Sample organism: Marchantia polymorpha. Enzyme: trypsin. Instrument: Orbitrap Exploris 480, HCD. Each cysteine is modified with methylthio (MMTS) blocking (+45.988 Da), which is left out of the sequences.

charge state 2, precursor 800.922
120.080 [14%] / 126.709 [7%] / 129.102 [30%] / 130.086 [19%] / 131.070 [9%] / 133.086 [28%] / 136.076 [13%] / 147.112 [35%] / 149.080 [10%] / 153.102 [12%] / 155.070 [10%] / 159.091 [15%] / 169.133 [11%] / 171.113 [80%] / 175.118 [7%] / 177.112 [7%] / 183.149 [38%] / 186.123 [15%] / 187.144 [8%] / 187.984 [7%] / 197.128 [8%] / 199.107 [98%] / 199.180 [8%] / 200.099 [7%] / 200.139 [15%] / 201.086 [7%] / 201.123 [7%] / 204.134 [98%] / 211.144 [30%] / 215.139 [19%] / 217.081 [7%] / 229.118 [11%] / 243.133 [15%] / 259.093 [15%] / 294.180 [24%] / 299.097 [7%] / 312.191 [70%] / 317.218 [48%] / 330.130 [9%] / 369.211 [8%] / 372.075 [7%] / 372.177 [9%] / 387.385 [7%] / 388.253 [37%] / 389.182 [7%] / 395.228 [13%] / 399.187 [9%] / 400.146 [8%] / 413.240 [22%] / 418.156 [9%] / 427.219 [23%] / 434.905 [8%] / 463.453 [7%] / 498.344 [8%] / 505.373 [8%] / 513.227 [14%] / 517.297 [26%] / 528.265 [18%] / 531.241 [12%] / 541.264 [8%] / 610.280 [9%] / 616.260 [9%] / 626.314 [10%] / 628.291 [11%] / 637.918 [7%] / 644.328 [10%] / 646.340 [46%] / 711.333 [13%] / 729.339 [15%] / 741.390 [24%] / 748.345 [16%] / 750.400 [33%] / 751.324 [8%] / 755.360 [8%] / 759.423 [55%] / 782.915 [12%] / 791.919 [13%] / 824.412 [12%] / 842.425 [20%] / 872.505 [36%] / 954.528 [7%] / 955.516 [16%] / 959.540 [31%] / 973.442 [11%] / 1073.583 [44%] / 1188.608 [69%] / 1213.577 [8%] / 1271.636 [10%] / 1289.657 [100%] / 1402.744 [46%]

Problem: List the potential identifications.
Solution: TPLTDNSIIEEALGK
How sure: 99%

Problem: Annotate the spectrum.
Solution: y1 at 147.11, y2 at 204.13, y3 at 317.22, y4 at 388.25, y5 at 517.30, y6 at 646.34, y7 at 759.42, y8 at 872.51, y9 at 959.54, y10 at 1073.58, y11 at 1188.61, y12 at 1289.66, y13 at 1402.74, y14(2+) at 750.40, b2 at 199.11, b3 at 312.19, b4 at 413.24, b5 at 528.27, b7 at 729.34, b8 at 842.43, b9 at 955.52, y1-H2O at 129.10, y1-NH3 at 130.09, y2-H2O at 186.12, y12-H2O at 1271.64, y14-H2O(2+) at 741.39, b3-H2O at 294.18, b4-H2O at 395.23, b7-H2O at 711.33, b8-H2O at 824.41, a2 at 171.11, parent-H2O(2+) at 791.92, PL-CO internal at 183.15, LT-CO internal at 187.14, LT-H2O internal at 197.13, EA internal at 201.09, SI internal at 201.12, PL internal at 211.14, LT internal at 215.14, TD internal at 217.08, IE internal at 243.13, EE internal at 259.09, EEA internal at 330.13, IEE internal at 372.18, TDNS internal at 418.16, PLTD internal at 427.22, PLTDN internal at 541.26, PLTDNS internal at 628.29

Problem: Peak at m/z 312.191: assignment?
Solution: The peak at m/z 312.191 comes from b3, that is, the first 3 residues (TPL), charge 1+.

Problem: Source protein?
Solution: Ribosomal protein L30 ferredoxin-like fold domain-containing protein (AXG93_4492s1460, A0A176W789), residues 164 to 178.